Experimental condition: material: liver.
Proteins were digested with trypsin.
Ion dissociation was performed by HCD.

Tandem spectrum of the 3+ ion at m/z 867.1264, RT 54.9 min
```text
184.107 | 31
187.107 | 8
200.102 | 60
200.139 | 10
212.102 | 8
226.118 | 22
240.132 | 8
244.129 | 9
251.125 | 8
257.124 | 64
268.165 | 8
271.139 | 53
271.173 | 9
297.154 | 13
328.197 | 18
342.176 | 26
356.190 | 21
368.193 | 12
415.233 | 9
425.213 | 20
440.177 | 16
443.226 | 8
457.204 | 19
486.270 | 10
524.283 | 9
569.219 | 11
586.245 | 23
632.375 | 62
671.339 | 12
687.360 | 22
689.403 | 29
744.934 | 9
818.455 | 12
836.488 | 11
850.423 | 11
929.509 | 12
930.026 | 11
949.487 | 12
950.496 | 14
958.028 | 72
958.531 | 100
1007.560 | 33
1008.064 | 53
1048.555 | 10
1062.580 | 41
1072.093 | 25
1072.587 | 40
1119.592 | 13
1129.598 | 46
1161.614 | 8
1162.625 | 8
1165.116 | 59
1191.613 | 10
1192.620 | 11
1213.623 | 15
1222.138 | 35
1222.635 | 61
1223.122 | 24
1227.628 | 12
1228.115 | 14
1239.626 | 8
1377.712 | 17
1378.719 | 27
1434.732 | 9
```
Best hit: [Carbamidomethyl]-VNADEVGGEALGRLLVVYPWTQR 0.65; or other 0.35
Identified fragments: 687.36 -> y5; 850.42 -> y6; 949.49 -> y7; 1048.56 -> y8; 836.49 -> y14^2; 958.03 -> y17^2; 1007.56 -> y18^2; 1072.09 -> y19^2; 1129.60 -> y20^2; 1165.12 -> y21^2; 1222.14 -> y22^2; 271.14 -> b2; 342.18 -> b3; 457.20 -> b4; 586.25 -> b5; 1213.62 -> y22-NH3^2; 440.18 -> b4-NH3; 569.22 -> b5-NH3; 950.50 -> y7 iso1; 958.53 -> y17^2 iso1; 1008.06 -> y18^2 iso1; 1072.59 -> y19^2 iso1; 1222.64 -> y22^2 iso1